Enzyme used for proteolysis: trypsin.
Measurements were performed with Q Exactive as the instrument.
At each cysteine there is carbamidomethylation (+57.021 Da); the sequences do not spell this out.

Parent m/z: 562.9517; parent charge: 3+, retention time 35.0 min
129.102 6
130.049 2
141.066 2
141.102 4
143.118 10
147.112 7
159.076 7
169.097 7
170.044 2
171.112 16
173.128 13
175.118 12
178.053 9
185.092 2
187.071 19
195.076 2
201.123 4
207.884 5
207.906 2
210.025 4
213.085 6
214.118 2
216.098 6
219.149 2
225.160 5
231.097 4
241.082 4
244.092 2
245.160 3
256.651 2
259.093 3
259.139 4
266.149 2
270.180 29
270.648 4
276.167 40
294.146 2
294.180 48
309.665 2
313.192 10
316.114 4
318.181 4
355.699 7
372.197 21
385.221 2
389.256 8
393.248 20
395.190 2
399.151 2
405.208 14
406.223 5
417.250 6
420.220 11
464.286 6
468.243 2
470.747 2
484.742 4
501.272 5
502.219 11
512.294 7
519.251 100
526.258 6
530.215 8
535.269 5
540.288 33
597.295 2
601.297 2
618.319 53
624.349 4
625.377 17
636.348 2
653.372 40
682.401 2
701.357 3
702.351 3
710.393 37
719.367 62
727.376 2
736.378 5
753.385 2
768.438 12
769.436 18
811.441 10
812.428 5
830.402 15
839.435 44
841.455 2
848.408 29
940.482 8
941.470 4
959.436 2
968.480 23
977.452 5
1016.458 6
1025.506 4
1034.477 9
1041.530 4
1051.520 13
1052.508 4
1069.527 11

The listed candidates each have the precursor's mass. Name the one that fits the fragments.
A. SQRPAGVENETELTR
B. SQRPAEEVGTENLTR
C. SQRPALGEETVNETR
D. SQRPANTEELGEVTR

SQRPALGEETVNETR, listed as C. b and y ions matched to peaks: 8 for A, 8 for B, 24 for C and 7 for D.

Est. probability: 99%
Fragment matches: 175.118 (y1), 276.167 (y2), 405.208 (y3), 519.251 (y4), 618.319 (y5), 309.665 (y5++), 719.367 (y6), 848.408 (y7), 977.452 (y8), 1034.477 (y9), 736.378 (y13++), 216.098 (b2), 372.197 (b3), 540.288 (b5), 270.648 (b5++), 653.372 (b6), 710.393 (b7), 355.699 (b7++), 839.435 (b8), 420.220 (b8++), 968.480 (b9), 484.742 (b9++), 1069.527 (b10), 535.269 (b10++), 259.139 (y2-NH3), 601.297 (y5-NH3), 701.357 (y6-H2O), 830.402 (y7-H2O), 959.436 (y8-H2O), 1016.458 (y9-H2O), 727.376 (y13-H2O++), 636.348 (b6-NH3), 318.181 (b6-H2O++), 1051.520 (b10-H2O), 1052.508 (b10-NH3), 526.258 (b10-H2O++), 512.294 (a5), 625.377 (a6), 682.401 (a7), 811.441 (a8), 940.482 (a9), 1041.530 (a10), 141.102 (internal PA-CO), 143.118 (internal LG-CO), 159.076 (internal GE-CO), 169.097 (internal PA), 171.112 (internal LG), 173.128 (internal TV-CO), 187.071 (internal GE), 201.123 (internal TV), 213.085 (internal ET-H2O), 214.118 (internal VN), 231.097 (internal ET), 241.082 (internal EE-H2O), 244.092 (internal NE), 259.093 (internal EE), 316.114 (internal GEE), 468.243 (internal PALGE)